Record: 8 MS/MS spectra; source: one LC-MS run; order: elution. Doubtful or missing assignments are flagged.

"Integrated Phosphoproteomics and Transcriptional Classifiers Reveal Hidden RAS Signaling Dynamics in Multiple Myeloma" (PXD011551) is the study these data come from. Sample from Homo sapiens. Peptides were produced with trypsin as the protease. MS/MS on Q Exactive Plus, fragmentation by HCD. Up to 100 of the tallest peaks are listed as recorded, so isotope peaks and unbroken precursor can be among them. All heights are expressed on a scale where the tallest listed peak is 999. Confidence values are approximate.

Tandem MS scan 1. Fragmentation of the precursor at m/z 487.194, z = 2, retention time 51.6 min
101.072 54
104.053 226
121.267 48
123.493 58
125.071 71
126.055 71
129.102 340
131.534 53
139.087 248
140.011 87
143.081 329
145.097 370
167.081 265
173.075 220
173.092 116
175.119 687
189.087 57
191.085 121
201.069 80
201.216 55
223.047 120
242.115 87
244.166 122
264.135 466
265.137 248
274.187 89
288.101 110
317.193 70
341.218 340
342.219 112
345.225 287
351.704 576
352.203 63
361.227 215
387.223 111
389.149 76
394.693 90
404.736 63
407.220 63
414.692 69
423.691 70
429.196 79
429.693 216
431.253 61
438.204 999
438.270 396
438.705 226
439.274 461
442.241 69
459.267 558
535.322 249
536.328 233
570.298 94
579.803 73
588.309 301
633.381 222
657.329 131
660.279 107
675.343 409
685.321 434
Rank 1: S[Phospho]MSENAVR
Certainty: 99%
Not ruled out: none
Assignments: 438.204 [p-H3PO4 2+], 175.119 [y1], 459.267 [y4], 675.343 [y6], 588.309 [y5], 345.225 [y3], 104.053 [imm M], 438.705 [p-H3PO4 2+ iso1], 657.329 [y6-H2O], 288.101 [b3-H3PO4], 570.298 [y5-H2O], 394.693 [y7-H2O 2+], 274.187 [y2], 140.011 [a1], 201.069 [b2-H3PO4], 442.241 [y4-NH3]

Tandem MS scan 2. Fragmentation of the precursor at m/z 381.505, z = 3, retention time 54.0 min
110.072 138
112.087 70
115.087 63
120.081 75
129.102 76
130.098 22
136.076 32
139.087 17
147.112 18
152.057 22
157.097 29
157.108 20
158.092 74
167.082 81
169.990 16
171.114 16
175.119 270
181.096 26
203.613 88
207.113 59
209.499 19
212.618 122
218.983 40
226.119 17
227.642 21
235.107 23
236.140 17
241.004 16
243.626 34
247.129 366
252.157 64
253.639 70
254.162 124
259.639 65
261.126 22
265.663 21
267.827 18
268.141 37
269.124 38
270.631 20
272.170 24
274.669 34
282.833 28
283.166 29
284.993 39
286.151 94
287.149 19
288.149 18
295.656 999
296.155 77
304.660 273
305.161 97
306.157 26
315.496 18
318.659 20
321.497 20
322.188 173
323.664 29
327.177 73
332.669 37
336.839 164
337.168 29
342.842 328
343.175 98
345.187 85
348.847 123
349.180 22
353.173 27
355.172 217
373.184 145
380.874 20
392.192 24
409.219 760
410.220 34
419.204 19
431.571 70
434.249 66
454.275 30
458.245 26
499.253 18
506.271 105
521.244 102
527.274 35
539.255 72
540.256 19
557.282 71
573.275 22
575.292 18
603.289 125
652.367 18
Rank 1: ERSPS[Phospho]PSFR
Certainty: 80%
Not ruled out: ERS[Phospho]PSPSFR 15%
The fragments leave the site open.
Assignments, taking the likeliest candidate: 409.219 [y3], 175.119 [y1], 355.172 [b3-H2O], 322.188 [y2], 373.184 [b3], 348.847 [p-H3PO4 3+], 506.271 [y4], 286.151 [b2], 345.187 [a3], 120.081 [imm F], 158.092 [y1-NH3], 539.255 [b5-H3PO4], 112.087 [imm R-NH3], 253.639 [y4 2+], 269.124 [b2-NH3], 268.141 [b2-H2O], 410.220 [y3 iso1], 458.245 [y8-H3PO4 2+], 392.192 [y3-NH3], 349.180 [p-H3PO4 3+ iso1], 318.659 [b6-H3PO4 2+], 157.108 [y1-H2O], 540.256 [b5-H3PO4 iso1], 288.149 [y5-H3PO4 2+], 575.292 [y5-H3PO4]

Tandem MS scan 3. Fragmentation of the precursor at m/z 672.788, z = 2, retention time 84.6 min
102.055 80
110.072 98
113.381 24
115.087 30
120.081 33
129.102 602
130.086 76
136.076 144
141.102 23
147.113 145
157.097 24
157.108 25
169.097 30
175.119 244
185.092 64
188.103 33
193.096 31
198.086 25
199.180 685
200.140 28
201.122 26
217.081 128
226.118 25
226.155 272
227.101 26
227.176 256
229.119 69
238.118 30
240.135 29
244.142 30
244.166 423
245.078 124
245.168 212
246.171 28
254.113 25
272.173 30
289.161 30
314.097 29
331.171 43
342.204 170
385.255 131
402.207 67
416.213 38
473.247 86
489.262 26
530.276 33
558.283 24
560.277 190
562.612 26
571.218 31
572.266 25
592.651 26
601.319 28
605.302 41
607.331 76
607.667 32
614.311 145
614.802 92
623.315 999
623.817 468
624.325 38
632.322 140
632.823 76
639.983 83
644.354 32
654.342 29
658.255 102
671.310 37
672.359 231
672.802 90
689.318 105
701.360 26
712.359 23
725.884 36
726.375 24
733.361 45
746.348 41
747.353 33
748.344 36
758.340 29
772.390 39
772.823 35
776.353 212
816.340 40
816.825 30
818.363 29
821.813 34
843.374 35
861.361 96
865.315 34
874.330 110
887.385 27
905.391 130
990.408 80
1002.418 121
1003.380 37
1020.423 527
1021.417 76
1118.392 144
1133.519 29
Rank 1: LLDESESAASS[Phospho]R
Certainty: 80%
Not ruled out: LLDESESAAS[Phospho]SR 15%
The fragments leave the site open.
Assignments, taking the likeliest candidate: 199.180 [a2], 1020.423 [y10-H3PO4], 227.176 [b2], 175.119 [y1], 776.353 [y8-H3PO4], 560.277 [y6-H3PO4], 342.204 [b3], 1118.392 [y10], 905.391 [y9-H3PO4], 874.330 [y8], 689.318 [y7-H3PO4], 658.255 [y6], 473.247 [y5-H3PO4], 102.055 [imm E], 1021.417 [y10-H3PO4 iso1], 402.207 [y4-H3PO4], 331.171 [y3-H3PO4], 1003.380 [y9], 571.218 [y5], 244.142 [y2-H3PO4], 1133.519 [y11-H3PO4], 157.108 [y1-H2O], 558.283 [b5]

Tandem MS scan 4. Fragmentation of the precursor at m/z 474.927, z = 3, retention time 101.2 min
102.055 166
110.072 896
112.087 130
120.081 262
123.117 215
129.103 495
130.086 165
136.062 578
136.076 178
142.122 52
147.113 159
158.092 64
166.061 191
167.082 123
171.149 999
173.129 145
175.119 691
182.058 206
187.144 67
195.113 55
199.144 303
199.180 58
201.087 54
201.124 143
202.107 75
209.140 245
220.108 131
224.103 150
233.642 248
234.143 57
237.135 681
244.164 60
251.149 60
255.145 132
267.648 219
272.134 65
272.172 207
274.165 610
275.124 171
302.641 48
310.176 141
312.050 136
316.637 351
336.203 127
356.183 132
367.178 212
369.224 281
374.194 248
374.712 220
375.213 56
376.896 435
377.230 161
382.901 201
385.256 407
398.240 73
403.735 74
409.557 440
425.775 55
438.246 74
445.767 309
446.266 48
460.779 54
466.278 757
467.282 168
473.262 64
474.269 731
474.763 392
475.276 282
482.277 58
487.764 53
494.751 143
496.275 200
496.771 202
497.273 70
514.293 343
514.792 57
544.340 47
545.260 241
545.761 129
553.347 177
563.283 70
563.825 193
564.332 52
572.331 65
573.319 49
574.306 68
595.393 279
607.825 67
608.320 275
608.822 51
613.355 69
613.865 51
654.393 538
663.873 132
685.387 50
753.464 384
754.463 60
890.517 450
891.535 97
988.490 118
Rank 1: VVVHHVTVS[Phospho]PLR
Certainty: 95%
Not ruled out: none
Assignments: 171.149 [a2], 110.072 [imm H], 175.119 [y1], 654.393 [y6-H3PO4], 890.517 [y8-H3PO4], 385.256 [y3], 753.464 [y7-H3PO4], 514.293 [y9-H3PO4 2+], 445.767 [y8-H3PO4 2+], 199.144 [b2], 374.194 [int. VHH], 563.825 [y10-H3PO4 2+], 553.347 [y5-H3PO4], 494.751 [y8 2+], 112.087 [imm R-NH3], 336.203 [b6 2+], 988.490 [y8], 563.283 [y9 2+], 572.331 [b5], 158.092 [y1-NH3], 473.262 [int. VVHH], 754.463 [y7-H3PO4 iso1], 514.792 [y9-H3PO4 2+ iso1], 564.332 [y10-H3PO4 2+ iso1], 446.266 [y8-H3PO4 2+ iso1], 544.340 [a5]

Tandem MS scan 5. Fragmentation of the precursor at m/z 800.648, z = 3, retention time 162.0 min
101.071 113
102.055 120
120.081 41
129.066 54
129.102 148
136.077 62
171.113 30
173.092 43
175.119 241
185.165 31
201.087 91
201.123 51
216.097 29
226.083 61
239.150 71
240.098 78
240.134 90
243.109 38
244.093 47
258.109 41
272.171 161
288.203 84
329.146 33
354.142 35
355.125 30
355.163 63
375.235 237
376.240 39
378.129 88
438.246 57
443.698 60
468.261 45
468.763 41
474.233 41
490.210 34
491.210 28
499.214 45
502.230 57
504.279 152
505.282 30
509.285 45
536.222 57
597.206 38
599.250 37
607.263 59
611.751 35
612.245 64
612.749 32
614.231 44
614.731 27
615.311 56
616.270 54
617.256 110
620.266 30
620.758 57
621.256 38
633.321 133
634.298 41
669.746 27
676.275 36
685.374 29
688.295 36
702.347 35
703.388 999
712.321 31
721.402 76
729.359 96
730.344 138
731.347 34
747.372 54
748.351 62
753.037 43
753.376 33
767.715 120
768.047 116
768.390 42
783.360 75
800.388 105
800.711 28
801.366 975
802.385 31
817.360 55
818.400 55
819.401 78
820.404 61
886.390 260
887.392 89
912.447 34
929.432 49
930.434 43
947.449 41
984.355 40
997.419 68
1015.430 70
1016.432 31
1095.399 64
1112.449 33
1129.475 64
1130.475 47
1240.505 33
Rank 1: QKDFDIAEQNES[Phospho]S[Phospho]DEESLR
Certainty: 99%
Not ruled out: none
Assignments: 175.119 [y1], 375.235 [y3], 504.279 [y4], 730.344 [b6-NH3], 633.321 [y5], 102.055 [imm E], 101.071 [a1], 617.256 [b5-NH3], 729.359 [b6-H2O], 240.134 [b2-NH3], 378.129 [int. DFD], 288.203 [y2], 239.150 [b2-H2O], 355.163 [b3-NH3], 748.351 [y6], 502.230 [b4-NH3], 615.311 [y5-H2O], 818.400 [b7], 817.360 [y7-H3PO4], 616.270 [b5-H2O], 747.372 [b6], 929.432 [b8-H2O], 614.231 [y10-H3PO4 2+], 930.434 [b8-H2O iso1], 947.449 [b8], 474.233 [b8 2+], 120.081 [b2-H2O 2+], 984.355 [y8-H3PO4], 376.240 [y3 iso1], 731.347 [b6-NH3 iso1], 329.146 [int. AEQ], 505.282 [y4 iso1], 614.731 [y10-H3PO4 2+ iso1]

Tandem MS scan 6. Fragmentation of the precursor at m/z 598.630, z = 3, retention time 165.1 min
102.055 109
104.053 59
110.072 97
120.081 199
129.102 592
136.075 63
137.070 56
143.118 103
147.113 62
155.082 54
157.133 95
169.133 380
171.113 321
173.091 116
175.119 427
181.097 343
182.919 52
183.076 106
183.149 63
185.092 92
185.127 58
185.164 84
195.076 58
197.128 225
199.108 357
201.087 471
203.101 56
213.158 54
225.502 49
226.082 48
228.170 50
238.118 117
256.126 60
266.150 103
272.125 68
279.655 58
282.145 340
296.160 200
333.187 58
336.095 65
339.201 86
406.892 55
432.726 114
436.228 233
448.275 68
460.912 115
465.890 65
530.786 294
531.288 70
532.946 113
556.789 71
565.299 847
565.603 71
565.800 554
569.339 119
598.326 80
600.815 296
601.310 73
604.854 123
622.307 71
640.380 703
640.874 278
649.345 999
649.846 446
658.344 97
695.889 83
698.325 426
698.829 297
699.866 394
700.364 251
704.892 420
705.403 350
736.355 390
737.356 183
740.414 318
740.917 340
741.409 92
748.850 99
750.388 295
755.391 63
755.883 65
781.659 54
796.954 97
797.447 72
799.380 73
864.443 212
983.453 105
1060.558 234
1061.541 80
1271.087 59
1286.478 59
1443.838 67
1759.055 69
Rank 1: VPTTPAS[Phospho]PVKNWGGFR
Certainty: 99%
Not ruled out: none
Assignments: 649.345 [y12-H3PO4 2+], 565.299 [y10-H3PO4 2+], 565.800 [y10-H3PO4 2+ iso1], 649.846 [y12-H3PO4 2+ iso1], 175.119 [y1], 698.325 [y12 2+], 699.866 [y13-H3PO4 2+], 736.355 [y6], 169.133 [a2], 199.108 [int. PT], 181.097 [int. PT-H2O], 171.113 [int. PT-CO], 698.829 [y12 2+ iso1], 600.815 [y11-H3PO4 2+], 750.388 [y14-H3PO4 2+], 530.786 [y9 2+], 700.364 [y13-H3PO4 2+ iso1], 1060.558 [y9], 436.228 [y4], 197.128 [b2], 864.443 [y7], 120.081 [imm F], 737.356 [y6 iso1], 432.726 [y7 2+], 748.850 [y13 2+], 185.092 [int. TT-H2O], 799.380 [y14 2+], 565.603 [y15 3+], 622.307 [y5], 531.288 [y9 2+ iso1], 336.095 [int. PAS[Phospho]], 203.101 [int. TT], 228.170 [int. VK]

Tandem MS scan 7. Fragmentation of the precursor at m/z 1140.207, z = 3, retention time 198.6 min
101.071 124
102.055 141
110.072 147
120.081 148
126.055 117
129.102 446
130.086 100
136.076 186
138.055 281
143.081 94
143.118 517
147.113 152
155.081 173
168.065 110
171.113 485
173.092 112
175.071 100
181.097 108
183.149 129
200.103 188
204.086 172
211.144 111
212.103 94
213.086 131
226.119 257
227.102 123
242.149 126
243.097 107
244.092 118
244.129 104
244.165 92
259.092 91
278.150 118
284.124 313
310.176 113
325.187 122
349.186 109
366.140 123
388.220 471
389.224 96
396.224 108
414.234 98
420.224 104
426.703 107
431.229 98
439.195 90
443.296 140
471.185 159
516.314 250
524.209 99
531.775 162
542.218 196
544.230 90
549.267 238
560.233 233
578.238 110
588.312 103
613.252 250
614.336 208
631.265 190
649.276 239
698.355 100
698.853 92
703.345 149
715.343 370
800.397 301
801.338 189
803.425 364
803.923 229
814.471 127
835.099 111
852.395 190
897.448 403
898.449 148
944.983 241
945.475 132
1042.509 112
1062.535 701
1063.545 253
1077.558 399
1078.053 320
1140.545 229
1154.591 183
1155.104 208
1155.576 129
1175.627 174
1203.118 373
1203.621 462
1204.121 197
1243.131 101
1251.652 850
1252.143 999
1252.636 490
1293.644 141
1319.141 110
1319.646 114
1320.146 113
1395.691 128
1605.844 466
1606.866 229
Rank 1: SSSSSAAAST[Phospho]PPPGPPAPADPLGYLPLHGGYQYK
Certainty: 90%
Not ruled out: SSSSSAAAS[Phospho]TPPPGPPAPADPLGYLPLHGGYQYK 5%
The fragments leave the site open.
Assignments, taking the likeliest candidate: 1252.143 [y24 2+ iso1], 1251.652 [y24 2+], 1062.535 [y9], 1252.636 [y24 2+ iso2], 1605.844 [y14], 1203.621 [y23 2+ iso1], 129.102 [y1-H2O], 1077.558 [y20 2+], 1203.118 [y23 2+], 715.343 [y6], 803.425 [y14 2+], 1078.053 [y20 2+ iso1], 284.124 [int. PAD], 1063.545 [y9 iso1], 944.983 [y17 2+], 649.276 [b8], 549.267 [int. PPAPAD], 560.233 [b7-H2O], 803.923 [y14 2+ iso1], 1204.121 [y23 2+ iso2], 852.395 [y7], 631.265 [b8-H2O], 136.076 [imm Y], 1154.591 [y22 2+], 1175.627 [y10], 531.775 [y9 2+], 147.113 [y1], 110.072 [imm H], 1395.691 [y12], 101.071 [imm Q], 244.092 [b3-H2O], 310.176 [y2], 578.238 [b7], 349.186 [int. PPPG], 426.703 [y7 2+], 420.224 [y3-H2O], 588.312 [y10 2+], 1243.131 [y24-NH3 2+], 175.071 [b2], 698.355 [y12 2+], 130.086 [y1-NH3], 431.229 [int. PLGY], 698.853 [y12 2+ iso1]

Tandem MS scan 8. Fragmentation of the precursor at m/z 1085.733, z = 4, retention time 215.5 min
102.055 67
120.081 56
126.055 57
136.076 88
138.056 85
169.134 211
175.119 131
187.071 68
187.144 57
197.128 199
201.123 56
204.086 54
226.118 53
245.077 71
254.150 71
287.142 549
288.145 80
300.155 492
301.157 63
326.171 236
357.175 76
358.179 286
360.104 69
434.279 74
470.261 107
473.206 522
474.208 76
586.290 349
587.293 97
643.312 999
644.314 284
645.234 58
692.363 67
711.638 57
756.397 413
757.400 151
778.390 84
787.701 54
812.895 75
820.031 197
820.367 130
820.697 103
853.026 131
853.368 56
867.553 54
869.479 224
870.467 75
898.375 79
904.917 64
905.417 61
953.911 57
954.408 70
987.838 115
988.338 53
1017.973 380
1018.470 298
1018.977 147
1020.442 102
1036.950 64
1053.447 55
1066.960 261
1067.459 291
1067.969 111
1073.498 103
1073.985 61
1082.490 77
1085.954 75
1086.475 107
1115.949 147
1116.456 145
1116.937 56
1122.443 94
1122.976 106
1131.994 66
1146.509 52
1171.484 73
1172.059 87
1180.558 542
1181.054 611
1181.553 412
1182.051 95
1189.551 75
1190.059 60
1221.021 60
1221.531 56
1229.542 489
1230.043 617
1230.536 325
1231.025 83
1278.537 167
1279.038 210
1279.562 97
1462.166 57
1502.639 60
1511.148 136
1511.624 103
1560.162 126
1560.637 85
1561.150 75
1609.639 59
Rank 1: [Acetyl]-MLADLGLIGTIGEDDEVPVEPES[Phospho]DS[Phospho]GDEEEEGPIVLGRR
Certainty: 99%
Not ruled out: none
Assignments: 643.312 [b6], 1230.043 [y22-H3PO4 2+ iso1], 287.142 [b2], 473.206 [b4], 300.155 [int. LAD], 1229.542 [y22-H3PO4 2+], 756.397 [b7], 586.290 [b5], 1230.536 [y22-H3PO4 2+ iso2], 1067.459 [y19-H3PO4 2+ iso1], 358.179 [b3], 644.314 [b6 iso1], 1066.960 [y19-H3PO4 2+], 326.171 [int. EVP], 869.479 [b8], 169.134 [int. VP-CO], 1279.038 [y22 2+ iso1], 197.128 [int. VP], 1278.537 [y22 2+], 757.400 [b7 iso1], 1115.949 [y19 2+], 1116.456 [y19 2+ iso1], 175.119 [y1], 1067.969 [y19-H3PO4 2+ iso2], 587.293 [b5 iso1], 778.390 [y14 2+], 288.145 [b2 iso1], 357.175 [int. ADLG], 474.208 [b4 iso1], 812.895 [y15-H3PO4 2+], 434.279 [y8 2+], 245.077 [int. ED], 954.408 [y17-H3PO4 2+ iso1], 360.104 [int. EDD], 187.071 [int. AD], 692.363 [y12 2+], 102.055 [imm E], 301.157 [int. LAD iso1], 953.911 [y17-H3PO4 2+], 867.553 [y8]